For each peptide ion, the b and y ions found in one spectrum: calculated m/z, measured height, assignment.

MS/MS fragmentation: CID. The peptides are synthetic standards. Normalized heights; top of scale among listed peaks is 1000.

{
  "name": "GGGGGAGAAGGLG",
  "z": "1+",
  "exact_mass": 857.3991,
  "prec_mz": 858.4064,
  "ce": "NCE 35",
  "peaks": [[801.385, 10, "y12"], [783.374, 1000, "b12"], [744.363, 140, "y11"], [687.342, 80, "y10"], [670.290, 130, "b11"], [630.321, 100, "y9"], [613.269, 100, "b10"], [573.299, 60, "y8"], [556.247, 160, "b9"], [502.262, 160, "y7"], [485.210, 80, "b8"], [445.241, 50, "y6"], [414.173, 10, "b7"], [374.203, 20, "y5"], [357.152, 10, "b6"]]
}

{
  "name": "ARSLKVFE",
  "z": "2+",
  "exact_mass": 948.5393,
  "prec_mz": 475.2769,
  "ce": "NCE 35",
  "peaks": [[802.493, 70, "b7"], [722.408, 70, "y6"], [655.425, 930, "b6"], [556.357, 620, "b5"], [522.292, 42, "y4"], [439.758, 14, "y7++"], [428.262, 169, "b4"], [401.750, 986, "b7++"], [394.197, 70, "y3"], [328.216, 127, "b6++"], [315.178, 14, "b3"], [295.129, 1000, "y2"], [228.146, 42, "b2"], [148.060, 70, "y1"]]
}

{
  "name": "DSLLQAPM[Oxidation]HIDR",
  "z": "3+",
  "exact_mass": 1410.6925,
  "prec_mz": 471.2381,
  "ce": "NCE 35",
  "peaks": [[628.330, 20, "b6"], [605.324, 530, "y10++"], [557.293, 40, "b5"], [548.782, 1000, "y9++"], [492.240, 430, "y8++"], [429.234, 140, "b4"], [428.211, 280, "y7++"], [392.692, 170, "y6++"], [316.150, 80, "b3"], [270.648, 50, "y4++"], [203.066, 60, "b2"], [175.119, 40, "y1"]]
}

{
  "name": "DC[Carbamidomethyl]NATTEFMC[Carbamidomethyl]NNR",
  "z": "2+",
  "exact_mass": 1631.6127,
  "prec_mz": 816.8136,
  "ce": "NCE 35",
  "peaks": [[1458.508, 67, "b12"], [1357.562, 200, "y11"], [1344.465, 67, "b11"], [1243.519, 213, "y10"], [1230.422, 133, "b10"], [1172.482, 840, "y9"], [1071.435, 747, "y8"], [1070.392, 307, "b9"], [970.387, 573, "y7"], [939.351, 280, "b8"], [841.344, 1000, "y6"], [792.283, 227, "b7"], [759.300, 133, "y12++"], [694.276, 707, "y5"], [679.285, 160, "y11++"], [663.240, 93, "b6"], [586.745, 40, "y9++"], [563.235, 840, "y4"], [562.193, 187, "b5"], [536.221, 27, "y8++"], [461.145, 293, "b4"], [403.205, 147, "y3"], [390.108, 80, "b3"], [289.162, 53, "y2"], [276.065, 107, "b2"]]
}

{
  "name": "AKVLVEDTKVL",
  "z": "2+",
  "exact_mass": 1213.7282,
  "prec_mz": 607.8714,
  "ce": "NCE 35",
  "peaks": [[1083.641, 36, "b10"], [1015.603, 131, "y9"], [984.572, 238, "b9"], [916.535, 131, "y8"], [856.477, 71, "b8"], [803.451, 155, "y7"], [755.430, 190, "b7"], [704.383, 155, "y6"], [640.403, 60, "b6"], [575.340, 167, "y5"], [572.353, 167, "y10++"], [542.324, 1000, "b10++"], [511.360, 226, "b5"], [508.305, 36, "y9++"], [492.790, 167, "b9++"], [460.313, 131, "y4"], [412.292, 95, "b4"], [359.265, 36, "y3"], [299.208, 48, "b3"], [256.184, 24, "b5++"], [231.170, 48, "y2"], [200.139, 60, "b2"]]
}

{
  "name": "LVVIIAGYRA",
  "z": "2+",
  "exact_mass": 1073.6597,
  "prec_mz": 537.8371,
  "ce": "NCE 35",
  "peaks": [[862.515, 120, "y8"], [829.518, 30, "b8"], [763.446, 70, "y7"], [666.455, 40, "b7"], [650.362, 120, "y6"], [609.433, 200, "b6"], [493.313, 1000, "b9++"], [481.295, 20, "y9++"], [466.241, 290, "y4"], [431.761, 30, "y8++"], [425.312, 140, "b4"], [409.219, 50, "y3"], [312.228, 50, "b3"], [246.156, 20, "y2"], [213.160, 60, "b2"]]
}

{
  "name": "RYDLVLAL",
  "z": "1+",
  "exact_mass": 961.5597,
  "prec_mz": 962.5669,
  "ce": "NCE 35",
  "peaks": [[831.472, 770, "b7"], [806.466, 20, "y7"], [760.435, 520, "b6"], [647.351, 310, "b5"], [548.283, 240, "b4"], [435.199, 1000, "b3"], [415.292, 10, "y4"], [320.172, 110, "b2"]]
}